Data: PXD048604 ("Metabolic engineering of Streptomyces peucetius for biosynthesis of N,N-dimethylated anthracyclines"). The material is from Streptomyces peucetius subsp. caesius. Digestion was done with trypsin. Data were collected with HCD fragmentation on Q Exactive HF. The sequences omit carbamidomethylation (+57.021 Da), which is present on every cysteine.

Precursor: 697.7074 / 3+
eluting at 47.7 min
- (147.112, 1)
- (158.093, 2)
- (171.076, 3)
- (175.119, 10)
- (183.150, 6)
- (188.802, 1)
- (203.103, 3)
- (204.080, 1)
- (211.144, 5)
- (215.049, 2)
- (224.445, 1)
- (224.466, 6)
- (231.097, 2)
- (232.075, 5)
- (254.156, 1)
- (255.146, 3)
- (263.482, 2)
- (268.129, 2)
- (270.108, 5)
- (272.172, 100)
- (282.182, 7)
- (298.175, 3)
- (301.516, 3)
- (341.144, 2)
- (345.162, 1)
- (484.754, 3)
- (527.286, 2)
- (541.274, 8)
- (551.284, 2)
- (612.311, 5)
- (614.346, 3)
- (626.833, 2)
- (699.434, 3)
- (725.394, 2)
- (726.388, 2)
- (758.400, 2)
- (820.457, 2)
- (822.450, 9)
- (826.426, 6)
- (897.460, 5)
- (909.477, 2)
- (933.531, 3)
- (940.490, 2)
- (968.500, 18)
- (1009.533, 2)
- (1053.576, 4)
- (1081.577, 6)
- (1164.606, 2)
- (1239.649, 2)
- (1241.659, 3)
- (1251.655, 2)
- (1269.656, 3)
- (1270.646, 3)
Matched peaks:
- 175.119: y_1 +R
- 272.172: y_2 +P
- 541.274: y_5 +PGD
- 612.311: y_6 +A
- 725.394: y_7 +L
- 822.450: y_8 +P
- 909.477: y_9 +S
- 232.075: b_2 +AC
- 345.162: b_3 +L
- 614.346: b_5 +IR
- 826.426: b_7 +PD
- 897.460: b_8 +A
- 968.500: b_9 +A
- 484.754: b_9²⁺
- 1081.577: b_10 +L
- 1269.656: b_12 +TS
- 158.093: y_1-NH3
- 255.146: y_2-NH3
- 1251.655: b_12-H2O
- 204.080: a_2
- 183.150: internal PL-CO
- 211.144: internal PL
- 270.108: internal PGD
- 282.182: internal PLA
- 298.175: internal SPL
- 341.144: internal APGD
- 551.284: internal PLAPGD
Rank 1: ACLIRPDAALTSPLAPGDPR - secure
Modified residues: only the fixed ones; Calculated monoisotopic mass: 2090.0943 Da; Mass error: +2.9 ppm; Intensity explained: 79%; Bonds covered: 14 of 19; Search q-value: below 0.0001; Residues whose order the peaks leave open: A1-C2, I4-R5, P6-D7, P16-D18